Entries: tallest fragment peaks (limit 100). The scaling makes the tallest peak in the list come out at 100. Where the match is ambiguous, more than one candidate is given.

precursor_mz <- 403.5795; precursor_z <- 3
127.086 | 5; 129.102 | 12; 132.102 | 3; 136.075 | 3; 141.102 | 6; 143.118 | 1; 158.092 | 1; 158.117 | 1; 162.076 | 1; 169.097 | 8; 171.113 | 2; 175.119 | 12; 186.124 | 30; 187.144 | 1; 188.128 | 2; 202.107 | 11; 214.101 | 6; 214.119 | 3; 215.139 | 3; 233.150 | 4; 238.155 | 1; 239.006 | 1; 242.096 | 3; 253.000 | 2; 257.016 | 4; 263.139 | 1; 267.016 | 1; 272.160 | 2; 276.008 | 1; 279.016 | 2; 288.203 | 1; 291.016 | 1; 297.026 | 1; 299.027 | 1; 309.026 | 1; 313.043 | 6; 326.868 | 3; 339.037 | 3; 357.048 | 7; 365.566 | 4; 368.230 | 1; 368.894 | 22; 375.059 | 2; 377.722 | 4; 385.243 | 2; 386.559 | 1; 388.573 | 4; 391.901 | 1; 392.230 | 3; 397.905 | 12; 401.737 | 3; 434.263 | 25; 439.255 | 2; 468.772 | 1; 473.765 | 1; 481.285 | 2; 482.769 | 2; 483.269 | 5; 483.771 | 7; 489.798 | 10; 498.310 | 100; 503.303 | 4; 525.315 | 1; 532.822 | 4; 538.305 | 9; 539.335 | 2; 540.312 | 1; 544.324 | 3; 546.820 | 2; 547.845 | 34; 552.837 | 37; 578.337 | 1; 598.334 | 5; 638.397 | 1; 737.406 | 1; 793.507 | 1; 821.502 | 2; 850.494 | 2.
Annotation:
498.310	y7²⁺
547.845	y8²⁺
186.124	a2
434.263	y6²⁺
397.905	prec-NH3³⁺
175.119	y1
489.798	y7-NH3²⁺
598.334	y4
377.722	y5²⁺
365.566	y8³⁺
136.075	Imm-Y
214.119	b2
850.494	y6-NH3
539.335	y8-NH3²⁺
288.203	y2
737.406	y5-NH3
158.092	y1-NH3
Sequence: NVKLRYFLR
Confidence in the match: 99%
Molecular formula: C57H93N17O12
Calculated monoisotopic mass: 1207.7190 Da
Cleavages seen: 7 of 8
Source protein: Vacuolar protein sorting-associated protein 26B (VPS26B, Q4G0F5)
Precursor neutral mass: 1207.717 Da
Residues the ladder does not order: Y6-F7

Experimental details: The sample was sourced from Homo sapiens. The sample: strain: LP-1; material: cell line MHC class I immunopeptides; extract: 35% acetonitrile C18 elution. Note that the peptides were measured with no protease digestion. Fragmentation by HCD; spectra measured on Q Exactive.